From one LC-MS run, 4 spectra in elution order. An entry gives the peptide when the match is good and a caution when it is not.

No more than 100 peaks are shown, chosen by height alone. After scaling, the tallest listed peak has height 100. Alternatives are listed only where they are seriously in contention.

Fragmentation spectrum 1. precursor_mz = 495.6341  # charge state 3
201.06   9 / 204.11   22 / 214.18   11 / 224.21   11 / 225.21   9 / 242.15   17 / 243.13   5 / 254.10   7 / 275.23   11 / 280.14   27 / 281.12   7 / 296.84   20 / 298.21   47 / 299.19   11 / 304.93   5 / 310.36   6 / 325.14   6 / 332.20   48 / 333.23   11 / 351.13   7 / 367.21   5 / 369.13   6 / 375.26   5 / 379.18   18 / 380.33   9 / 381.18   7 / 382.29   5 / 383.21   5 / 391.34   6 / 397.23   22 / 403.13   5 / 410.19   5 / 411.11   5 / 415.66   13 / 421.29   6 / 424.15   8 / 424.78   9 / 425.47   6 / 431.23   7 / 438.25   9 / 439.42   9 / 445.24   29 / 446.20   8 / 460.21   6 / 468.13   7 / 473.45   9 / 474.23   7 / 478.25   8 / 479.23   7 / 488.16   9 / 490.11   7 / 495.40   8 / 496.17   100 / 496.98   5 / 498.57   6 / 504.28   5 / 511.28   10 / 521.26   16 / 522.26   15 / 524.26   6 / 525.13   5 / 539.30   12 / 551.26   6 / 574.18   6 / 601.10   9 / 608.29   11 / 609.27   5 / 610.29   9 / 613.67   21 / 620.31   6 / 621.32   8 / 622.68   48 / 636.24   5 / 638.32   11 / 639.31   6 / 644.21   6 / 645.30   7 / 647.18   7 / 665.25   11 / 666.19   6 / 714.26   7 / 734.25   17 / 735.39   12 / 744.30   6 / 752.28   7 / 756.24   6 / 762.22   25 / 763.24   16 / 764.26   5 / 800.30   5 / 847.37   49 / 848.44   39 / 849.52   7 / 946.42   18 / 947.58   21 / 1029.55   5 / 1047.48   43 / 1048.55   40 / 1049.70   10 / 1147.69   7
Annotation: [(204.11, "y2"), (214.18, "a2"), (242.15, "b2"), (275.23, "y3"), (332.20, "y4"), (367.21, "b7++"), (421.29, "b4-NH3"), (438.25, "b4"), (439.42, "b9++"), (445.24, "y5"), (446.20, "y5 13C"), (504.28, "b5-NH3"), (521.26, "b5 or b10++"), (524.26, "y11++"), (608.29, "y6"), (609.27, "y6 13C"), (620.31, "b6"), (622.68, "y13++"), (665.25, "y7"), (666.19, "y7 13C"), (752.28, "y8"), (1047.48, "y11")]
Assignment: KIPVT(-18.01)VLSGYLGAGK
Posterior probability: 40%
Not ruled out: KIPVTVLS(-18.01)GYLGAGK [30%]
The peaks do not settle the modification site.
Neutral mass: 1483.880 Da

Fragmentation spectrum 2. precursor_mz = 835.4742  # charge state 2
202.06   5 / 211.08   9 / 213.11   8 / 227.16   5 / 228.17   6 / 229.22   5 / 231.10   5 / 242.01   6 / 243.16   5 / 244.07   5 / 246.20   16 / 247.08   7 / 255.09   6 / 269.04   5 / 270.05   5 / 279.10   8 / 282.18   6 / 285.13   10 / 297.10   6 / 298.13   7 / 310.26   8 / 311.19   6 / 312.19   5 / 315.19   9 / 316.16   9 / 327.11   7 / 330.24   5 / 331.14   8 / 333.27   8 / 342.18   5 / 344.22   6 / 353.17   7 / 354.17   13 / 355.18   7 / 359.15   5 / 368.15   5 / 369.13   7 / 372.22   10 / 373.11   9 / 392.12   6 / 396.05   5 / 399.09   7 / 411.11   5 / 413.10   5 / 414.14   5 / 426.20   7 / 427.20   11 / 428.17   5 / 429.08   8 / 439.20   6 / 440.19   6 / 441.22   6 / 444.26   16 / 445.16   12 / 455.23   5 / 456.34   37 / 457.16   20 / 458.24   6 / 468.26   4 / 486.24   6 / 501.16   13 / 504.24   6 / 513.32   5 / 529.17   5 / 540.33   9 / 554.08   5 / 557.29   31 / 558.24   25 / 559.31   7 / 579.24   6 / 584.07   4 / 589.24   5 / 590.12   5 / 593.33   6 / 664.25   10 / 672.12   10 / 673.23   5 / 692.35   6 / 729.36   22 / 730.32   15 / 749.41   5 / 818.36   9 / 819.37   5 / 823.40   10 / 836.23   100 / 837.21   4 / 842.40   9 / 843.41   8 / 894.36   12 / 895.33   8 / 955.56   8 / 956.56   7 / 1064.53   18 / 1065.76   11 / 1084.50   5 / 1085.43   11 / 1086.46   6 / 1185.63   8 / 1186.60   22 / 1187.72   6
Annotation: [(228.17, "y2-H2O"), (246.20, "y2"), (285.13, "b3"), (344.22, "a4"), (354.17, "b4-H2O"), (359.15, "y3"), (372.22, "b4"), (456.34, "y4"), (468.26, "b5-NH3"), (540.33, "y5-NH3"), (557.29, "y5"), (729.36, "y7"), (842.40, "y8"), (955.56, "y9"), (1084.50, "y10"), (1185.63, "y11")]
Assignment: VANSITELIGN(+0.98)TPIVK
Posterior probability: 90%
Explained intensity: 21%; Neutral mass: 1668.934 Da; Order not shown by the fragments: V1-N3, G10-N11, V15-K16

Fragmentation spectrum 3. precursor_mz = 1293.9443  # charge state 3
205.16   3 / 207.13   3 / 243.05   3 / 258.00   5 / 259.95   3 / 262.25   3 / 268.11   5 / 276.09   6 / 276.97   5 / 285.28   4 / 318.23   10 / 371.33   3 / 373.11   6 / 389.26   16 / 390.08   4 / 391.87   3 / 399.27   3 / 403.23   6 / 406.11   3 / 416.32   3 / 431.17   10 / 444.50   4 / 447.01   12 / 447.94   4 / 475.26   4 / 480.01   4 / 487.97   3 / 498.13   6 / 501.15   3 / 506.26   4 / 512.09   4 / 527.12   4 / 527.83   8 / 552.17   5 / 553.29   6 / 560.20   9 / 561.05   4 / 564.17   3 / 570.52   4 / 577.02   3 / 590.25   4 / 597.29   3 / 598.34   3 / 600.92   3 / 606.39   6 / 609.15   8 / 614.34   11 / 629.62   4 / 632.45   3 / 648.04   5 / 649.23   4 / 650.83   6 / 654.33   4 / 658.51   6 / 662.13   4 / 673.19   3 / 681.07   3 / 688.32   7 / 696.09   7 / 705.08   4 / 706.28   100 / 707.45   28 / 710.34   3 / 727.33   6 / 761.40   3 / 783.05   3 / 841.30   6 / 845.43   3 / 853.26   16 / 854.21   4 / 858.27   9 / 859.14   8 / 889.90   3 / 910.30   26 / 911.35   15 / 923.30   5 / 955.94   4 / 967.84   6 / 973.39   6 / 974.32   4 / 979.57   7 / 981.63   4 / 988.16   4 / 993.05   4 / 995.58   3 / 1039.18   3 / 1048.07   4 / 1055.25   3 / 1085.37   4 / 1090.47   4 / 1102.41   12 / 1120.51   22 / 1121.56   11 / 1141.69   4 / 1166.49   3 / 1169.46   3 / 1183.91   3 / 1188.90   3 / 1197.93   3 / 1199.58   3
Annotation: [(276.09, "y2"), (389.26, "y3"), (390.08, "y3 13C"), (527.12, "b4"), (552.17, "y4"), (609.15, "y5"), (614.34, "b5"), (706.28, "y6"), (707.45, "y6 13C"), (727.33, "b6"), (853.26, "y7"), (854.21, "y7 13C"), (858.27, "b7"), (910.30, "y8"), (911.35, "y8 13C"), (973.39, "b8"), (974.32, "b8 13C"), (1102.41, "b9"), (1120.51, "y10"), (1121.56, "y10 13C")]
Assignment: QRIESLMDEQSFEEFNQGM(+15.99)LSENPLGFPGYLEK with an M+1 precursor
Posterior probability: 80%
Not ruled out: QRIESLMDEQSFEEFN(+0.98)QGM(+15.99)LSENPLGFPGYLEK [10%]
A deamidated peptide is hard to tell from a heavier isotope of the unmodified one.
Neutral mass: 3878.811 Da (M+1 peak)

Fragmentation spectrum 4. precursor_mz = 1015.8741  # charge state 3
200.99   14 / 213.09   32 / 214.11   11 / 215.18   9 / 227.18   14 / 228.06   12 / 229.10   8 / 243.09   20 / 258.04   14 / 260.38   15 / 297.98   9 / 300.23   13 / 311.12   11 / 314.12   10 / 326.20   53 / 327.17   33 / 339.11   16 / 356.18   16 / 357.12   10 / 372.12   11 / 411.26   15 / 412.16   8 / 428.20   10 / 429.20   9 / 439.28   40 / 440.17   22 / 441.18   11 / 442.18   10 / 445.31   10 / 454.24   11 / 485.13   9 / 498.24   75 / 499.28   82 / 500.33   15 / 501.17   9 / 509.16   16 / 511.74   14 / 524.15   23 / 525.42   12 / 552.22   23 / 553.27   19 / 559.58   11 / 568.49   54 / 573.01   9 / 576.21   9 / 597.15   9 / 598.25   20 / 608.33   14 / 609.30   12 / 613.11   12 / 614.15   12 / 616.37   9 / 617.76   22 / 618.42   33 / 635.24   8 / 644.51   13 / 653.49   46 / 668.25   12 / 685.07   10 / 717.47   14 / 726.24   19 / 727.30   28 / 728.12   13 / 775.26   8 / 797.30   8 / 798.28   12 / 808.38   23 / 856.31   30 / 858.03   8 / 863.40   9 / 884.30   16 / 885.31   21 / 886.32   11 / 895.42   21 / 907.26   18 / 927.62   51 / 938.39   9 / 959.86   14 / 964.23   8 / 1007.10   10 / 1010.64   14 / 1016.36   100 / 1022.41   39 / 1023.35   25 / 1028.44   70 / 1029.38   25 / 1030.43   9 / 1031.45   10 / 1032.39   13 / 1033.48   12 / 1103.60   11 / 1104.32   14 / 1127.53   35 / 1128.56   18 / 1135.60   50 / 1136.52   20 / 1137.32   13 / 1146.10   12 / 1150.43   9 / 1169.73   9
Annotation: [(243.09, "y2-NH3"), (314.12, "y3-NH3"), (499.28, "y5"), (500.33, "y5 13C"), (509.16, "b5"), (598.25, "y6"), (608.33, "b6"), (653.49, "b13++"), (727.30, "y7"), (728.12, "y7 13C"), (808.38, "b8"), (856.31, "y8"), (895.42, "b17++"), (959.86, "b18++"), (1022.41, "b10"), (1023.35, "b10 13C"), (1028.44, "y10"), (1029.38, "y10 13C"), (1127.53, "y11"), (1128.56, "y11 13C"), (1135.60, "b11"), (1136.52, "b11 13C")]
Assignment: VPTPNVSLVDLVAELNQEVTAEEVN(-17.03)AALK
Posterior probability: 65%
Neutral mass: 3044.600 Da

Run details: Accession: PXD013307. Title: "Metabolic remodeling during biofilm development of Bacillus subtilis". The sample under study is from Bacillus subtilis subsp. subtilis NCIB 3610 = ATCC 6051 = DSM 10. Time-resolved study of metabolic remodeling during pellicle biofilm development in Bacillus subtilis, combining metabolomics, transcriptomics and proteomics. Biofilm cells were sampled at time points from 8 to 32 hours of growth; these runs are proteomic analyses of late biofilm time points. Conditions of this sample: strain: NCIB 3610; material: pellicle biofilm cells; time: 28 h. Protein cleavage by trypsin. Fragmentation | HCD. MS2 resolution: low (0.5 m/z tolerance).